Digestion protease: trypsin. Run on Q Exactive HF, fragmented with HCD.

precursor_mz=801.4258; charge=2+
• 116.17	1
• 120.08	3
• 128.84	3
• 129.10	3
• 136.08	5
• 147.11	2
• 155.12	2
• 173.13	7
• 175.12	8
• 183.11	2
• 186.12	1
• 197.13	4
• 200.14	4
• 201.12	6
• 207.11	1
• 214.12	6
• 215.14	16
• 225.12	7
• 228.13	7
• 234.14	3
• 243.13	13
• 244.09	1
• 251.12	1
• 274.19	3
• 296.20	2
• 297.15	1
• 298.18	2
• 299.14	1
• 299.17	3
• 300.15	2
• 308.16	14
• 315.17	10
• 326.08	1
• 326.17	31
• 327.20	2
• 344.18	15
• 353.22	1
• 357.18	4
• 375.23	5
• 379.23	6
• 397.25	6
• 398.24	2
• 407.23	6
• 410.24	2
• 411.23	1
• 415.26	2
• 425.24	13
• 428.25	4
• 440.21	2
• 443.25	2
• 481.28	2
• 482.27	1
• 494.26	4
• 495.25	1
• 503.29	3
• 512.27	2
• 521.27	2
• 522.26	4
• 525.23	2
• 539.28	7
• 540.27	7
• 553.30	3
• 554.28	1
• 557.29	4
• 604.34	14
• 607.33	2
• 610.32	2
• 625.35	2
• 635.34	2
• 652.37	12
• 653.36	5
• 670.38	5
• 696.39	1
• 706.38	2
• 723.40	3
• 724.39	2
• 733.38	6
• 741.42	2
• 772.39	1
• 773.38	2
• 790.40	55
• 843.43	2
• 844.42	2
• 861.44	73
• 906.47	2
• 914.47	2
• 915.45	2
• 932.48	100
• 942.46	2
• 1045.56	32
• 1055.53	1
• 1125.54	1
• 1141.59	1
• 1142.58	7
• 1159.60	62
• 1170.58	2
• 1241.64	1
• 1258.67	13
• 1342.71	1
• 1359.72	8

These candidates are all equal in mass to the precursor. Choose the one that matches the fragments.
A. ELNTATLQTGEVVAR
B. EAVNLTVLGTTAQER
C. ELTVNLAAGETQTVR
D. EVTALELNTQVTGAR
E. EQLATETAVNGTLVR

Pick C, ELTVNLAAGETQTVR.

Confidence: near certain, 99%
Explained peaks: {"y9": 932.48, "y8": 861.44, "y11": 1159.60, "y7": 790.40, "y10": 1045.56, "b3-18": 326.17, "a2": 215.14, "b3": 344.18, "y5": 604.34, "b4-18": 425.24, "b2": 243.13, "y12": 1258.67, "b6-18": 652.37, "int. TVN": 315.17, "y13": 1359.72, "y1": 175.12, "b5-17": 540.27, "b2-18": 225.12, "int. TV-28": 173.13, "b5-18": 539.28, "int. NL": 228.13, "y11-17": 1142.58, "y6": 733.38, "int. TV": 201.12, "int. VN": 214.12, "y3": 375.23, "b6": 670.38, "int. NL-28": 200.14, "b5": 557.29, "y4": 503.29, "int. NLA": 299.17, "b7-18": 723.40, "y2": 274.19, "int. VNL": 327.20, "y8-17": 844.42, "y9-18": 914.47, "int. TV-18": 183.11, "y9-17": 915.45, "int. VNLA": 398.24, "y8-18": 843.43, "y7-17": 773.38, "b4": 443.25, "a4": 415.26, "b7": 741.42, "y12-17": 1241.64, "y11-18": 1141.59, "y7-18": 772.39, "int. TVN-18": 297.15, "int. VN-28": 186.12}